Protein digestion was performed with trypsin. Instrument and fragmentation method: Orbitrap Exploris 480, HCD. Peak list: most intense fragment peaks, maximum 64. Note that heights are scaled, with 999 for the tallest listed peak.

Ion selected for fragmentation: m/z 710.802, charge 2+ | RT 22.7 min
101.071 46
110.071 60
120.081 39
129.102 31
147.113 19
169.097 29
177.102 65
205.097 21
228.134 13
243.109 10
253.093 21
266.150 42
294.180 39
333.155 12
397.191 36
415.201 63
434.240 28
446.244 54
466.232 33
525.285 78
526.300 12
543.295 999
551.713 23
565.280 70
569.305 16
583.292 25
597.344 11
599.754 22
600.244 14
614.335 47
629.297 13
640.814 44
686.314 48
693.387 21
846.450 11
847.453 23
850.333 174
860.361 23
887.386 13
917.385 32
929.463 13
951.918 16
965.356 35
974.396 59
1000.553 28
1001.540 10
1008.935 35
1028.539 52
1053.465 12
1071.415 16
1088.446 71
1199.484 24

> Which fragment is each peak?
y10 1088.446, a2 177.102, y9 974.396, y6 686.314, immonium Q 101.071, immonium F 120.081, y2 294.180, y4 466.232, y8 917.385, y1-H2O 129.102, y11-NH3 1199.484, y7 860.361, y11-H2O^2 599.754, b2 205.097, y1 147.113, y10-NH3 1071.415, y11-NH3^2 600.244, y5 629.297, b3 333.155

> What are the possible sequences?
GFQNGGC[Propionamide]GYGDFK (confidence 90%)

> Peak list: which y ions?
y1, y2, y4, y5, y6, y7, y8, y9 and y10.

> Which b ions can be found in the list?
b2 and b3.

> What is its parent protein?
Tryptophan--tRNA ligase (trpS, B2ULC6), residues 252 to 264.